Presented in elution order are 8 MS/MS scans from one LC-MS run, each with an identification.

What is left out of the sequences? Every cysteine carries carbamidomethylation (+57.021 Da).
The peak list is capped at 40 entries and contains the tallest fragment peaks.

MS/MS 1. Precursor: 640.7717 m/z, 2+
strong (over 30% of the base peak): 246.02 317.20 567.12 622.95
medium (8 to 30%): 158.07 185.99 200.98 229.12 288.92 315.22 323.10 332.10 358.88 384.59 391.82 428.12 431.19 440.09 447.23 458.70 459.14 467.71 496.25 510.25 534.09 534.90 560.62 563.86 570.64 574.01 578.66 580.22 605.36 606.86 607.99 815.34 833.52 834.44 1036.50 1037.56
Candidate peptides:
#1 MNAMNNASDNAK	99%
Modified residues: none | Monoisotopic mass: 1279.5285 Da | Intensity explained: 35% | Cleavages seen: 6 of 11 | Source protein: ATP synthase gamma chain, chloroplastic (ATPC, P12113)
Matched peaks:
229.12,b_2-NH3
246.02,b_2
315.22,y_3-NH3
317.20,b_3
332.10,y_3
431.19,b_4-NH3
447.23,y_4
534.09,y_5 or a_5
605.36,y_6
815.34,y_8-H2O
833.52,y_8

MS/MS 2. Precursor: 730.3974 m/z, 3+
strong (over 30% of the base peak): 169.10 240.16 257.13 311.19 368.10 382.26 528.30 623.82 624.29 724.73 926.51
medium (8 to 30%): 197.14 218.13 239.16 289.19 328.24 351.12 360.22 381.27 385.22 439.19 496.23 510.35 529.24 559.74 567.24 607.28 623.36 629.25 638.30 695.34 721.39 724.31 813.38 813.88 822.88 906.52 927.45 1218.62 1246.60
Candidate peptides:
#1 QQQQQAGPRQIPVTTPAAAAK	90%
Modified residues: none | Monoisotopic mass: 2188.1713 Da | Intensity explained: 68% | Cleavages seen: 9 of 20 | Source protein: Nucleoplasmin-like domain-containing protein (CHLRE_12g551050v5, A0A2K3D658)
Matched peaks:
218.13,y_2
239.16,b_2-H2O
240.16,b_2-NH3
257.13,b_2
289.19,y_3
360.22,y_4
368.10,b_3-NH3
385.22,b_3
496.23,b_4-NH3
510.35,y_6-H2O
528.30,y_6
529.24,y_6 M+1
559.74,y_17+++
567.24,b_10-NH3++ or b_10-H2O++
623.36,b_11-H2O++ or b_5-H2O
624.29,b_5-NH3
629.25,y_7
695.34,b_6-NH3
721.39,b_13-H2O++
724.73,precursor-H2O+++
822.88,b_15-NH3++ or b_15-H2O++
906.52,b_17-H2O++
926.51,y_10
927.45,y_10 M+1
1246.60,b_11-NH3

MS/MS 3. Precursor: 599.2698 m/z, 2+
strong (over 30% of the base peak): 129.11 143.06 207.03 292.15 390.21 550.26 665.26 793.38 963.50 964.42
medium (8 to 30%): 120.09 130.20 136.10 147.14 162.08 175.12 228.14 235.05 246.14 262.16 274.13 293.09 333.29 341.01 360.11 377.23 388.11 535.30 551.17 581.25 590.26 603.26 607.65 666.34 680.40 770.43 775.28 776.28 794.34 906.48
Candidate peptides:
#1 SFGLQDCGSAR	99%
Modified residues: only the fixed ones | Monoisotopic mass: 1196.5244 Da | Intensity explained: 71% | Cleavages seen: 8 of 10 | Source protein: Chitinase (CHLRE_10g458350v5, A0A2K3DBP7)
Matched peaks:
120.09,imm(F)
175.12,y_1
207.03,a_2
228.14,y_2-H2O
235.05,b_2
246.14,y_2
274.13,b_3-H2O
292.15,b_3
333.29,y_3 or y_6++
377.23,a_4
390.21,y_4
550.26,y_5
551.17,y_5 M+1
590.26,precursor-H2O++
665.26,y_6
666.34,y_6 M+1
776.28,y_7-NH3
793.38,y_7
794.34,y_7 M+1
906.48,y_8
963.50,y_9
964.42,y_9 M+1

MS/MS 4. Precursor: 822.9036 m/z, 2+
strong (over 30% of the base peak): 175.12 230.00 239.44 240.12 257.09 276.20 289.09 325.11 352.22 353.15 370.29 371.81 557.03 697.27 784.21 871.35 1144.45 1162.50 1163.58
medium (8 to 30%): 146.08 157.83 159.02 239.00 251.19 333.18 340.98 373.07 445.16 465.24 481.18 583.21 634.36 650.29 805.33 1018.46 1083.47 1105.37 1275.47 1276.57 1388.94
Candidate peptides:
#1 QQLLGSFSSGGSYGTR	99%
Modified residues: none | Monoisotopic mass: 1643.7903 Da | Intensity explained: 57% | Cleavages seen: 12 of 15 | Source protein: Chitinase (CHLRE_10g458350v5, A0A2K3DBP7)
Matched peaks:
175.12,y_1
239.00,b_2-H2O
240.12,b_2-NH3
257.09,b_2
276.20,y_2
333.18,y_3
352.22,b_3-H2O
353.15,b_3-NH3
370.29,b_3
465.24,b_4-H2O
583.21,y_5
697.27,y_7
784.21,y_8
871.35,y_9
1018.46,y_10
1105.37,y_11
1162.50,y_12
1163.58,y_12 M+1
1275.47,y_13

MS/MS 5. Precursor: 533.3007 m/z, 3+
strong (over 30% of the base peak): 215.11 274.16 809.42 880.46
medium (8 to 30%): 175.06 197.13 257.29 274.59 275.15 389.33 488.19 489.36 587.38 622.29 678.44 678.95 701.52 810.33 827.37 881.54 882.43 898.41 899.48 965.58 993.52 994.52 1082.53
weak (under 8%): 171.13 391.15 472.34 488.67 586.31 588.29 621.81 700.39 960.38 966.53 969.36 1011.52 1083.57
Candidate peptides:
#1 ELLAREDALVVDVR	99%
Modified residues: none | Monoisotopic mass: 1596.8835 Da | Intensity explained: 75% | Cleavages seen: 10 of 13 | Source protein: Rhodanese domain-containing protein (CHLRE_05g247450v5, A0A2K3DS48)
Matched peaks:
175.06,y_1
215.11,a_2
274.16,y_2
389.33,y_3
391.15,y_10+++
488.19,y_4
586.31,y_10++
587.38,y_5
588.29,y_5 M+1
622.29,y_11++
678.44,y_12++
700.39,y_6
809.42,b_7-H2O
810.33,b_7-H2O M+1
827.37,b_7
880.46,b_8-H2O
881.54,b_8-H2O M+1
898.41,b_8
899.48,b_8 M+1
993.52,b_9-H2O
994.52,b_9-NH3
1011.52,b_9

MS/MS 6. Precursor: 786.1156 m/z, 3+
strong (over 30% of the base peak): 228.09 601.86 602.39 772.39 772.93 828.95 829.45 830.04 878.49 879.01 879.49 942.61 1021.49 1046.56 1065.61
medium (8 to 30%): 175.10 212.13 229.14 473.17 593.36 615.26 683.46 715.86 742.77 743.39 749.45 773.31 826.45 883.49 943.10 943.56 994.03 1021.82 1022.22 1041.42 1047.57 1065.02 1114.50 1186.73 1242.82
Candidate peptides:
#1 INSGTKVILLDRYGPLAEAVAR	99%
Modified residues: none | Monoisotopic mass: 2355.3274 Da | Intensity explained: 44% | Cleavages seen: 12 of 21
Matched peaks:
175.10,y_1
228.09,b_2
473.17,b_5
601.86,y_11++
715.86,y_13++
772.39,y_14++
826.45,y_8
829.45,y_15++
879.01,y_16++
883.49,y_9
942.61,y_17++
1021.49,y_19++
1046.56,y_10
1047.57,y_10 M+1
1065.61,y_20++

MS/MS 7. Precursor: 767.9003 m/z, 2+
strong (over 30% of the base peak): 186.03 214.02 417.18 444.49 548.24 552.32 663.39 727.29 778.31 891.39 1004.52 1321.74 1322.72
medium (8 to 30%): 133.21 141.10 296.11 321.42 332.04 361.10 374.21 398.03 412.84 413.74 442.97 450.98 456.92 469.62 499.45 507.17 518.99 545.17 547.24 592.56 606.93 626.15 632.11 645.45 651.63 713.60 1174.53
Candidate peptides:
#1 NVFGIIIDDEIMR	99%
Modified residues: none | Monoisotopic mass: 1533.7861 Da | Intensity explained: 42% | Cleavages seen: 7 of 12 | Source protein: Uncharacterized protein (CHLRE_07g321800v5, A8I775)
Matched peaks:
186.03,a_2
214.02,b_2
361.10,b_3
548.24,y_4
663.39,y_5
778.31,y_6
891.39,y_7
1004.52,y_8
1174.53,y_10
1321.74,y_11
1322.72,y_11 M+1

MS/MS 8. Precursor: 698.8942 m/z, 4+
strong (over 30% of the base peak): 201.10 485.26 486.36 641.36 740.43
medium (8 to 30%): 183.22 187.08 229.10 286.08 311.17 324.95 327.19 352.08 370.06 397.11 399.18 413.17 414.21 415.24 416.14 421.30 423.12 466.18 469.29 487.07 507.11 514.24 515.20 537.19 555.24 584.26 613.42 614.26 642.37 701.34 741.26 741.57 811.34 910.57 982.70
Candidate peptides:
#1 DLGEVVGAFAANPASSLVLAGLVGVPLGAK	90%
Modified residues: none | Monoisotopic mass: 2791.5484 Da | Intensity explained: 54% | Cleavages seen: 10 of 29 | Source protein: Rhodanese domain-containing protein (CHLRE_05g247450v5, A0A2K3DS48)
Matched peaks:
201.10,a_2
229.10,b_2
286.08,b_3
397.11,b_4-H2O
415.24,b_4
485.26,y_5
486.36,y_5 M+1
514.24,b_5
584.26,y_6
613.42,b_6
641.36,y_7
642.37,y_7 M+1
740.43,y_8
910.57,y_10

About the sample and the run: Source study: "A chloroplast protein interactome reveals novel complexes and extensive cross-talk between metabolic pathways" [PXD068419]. Sample species: Chlamydomonas reinhardtii. Conditions of this sample: material: cells; genotype: expressing Venus-3xFLAG-tagged chloroplast protein; treatment: anti-FLAG affinity purification; medium: TP medium, air bubbling, 150 umol photons m-2 s-1 light; extract: FLAG pull-down eluate, in-gel tryptic digest. Digestion enzyme: trypsin. Acquired on Orbitrap Fusion Lumos. The fragment scans are low resolution (about ±0.5 m/z).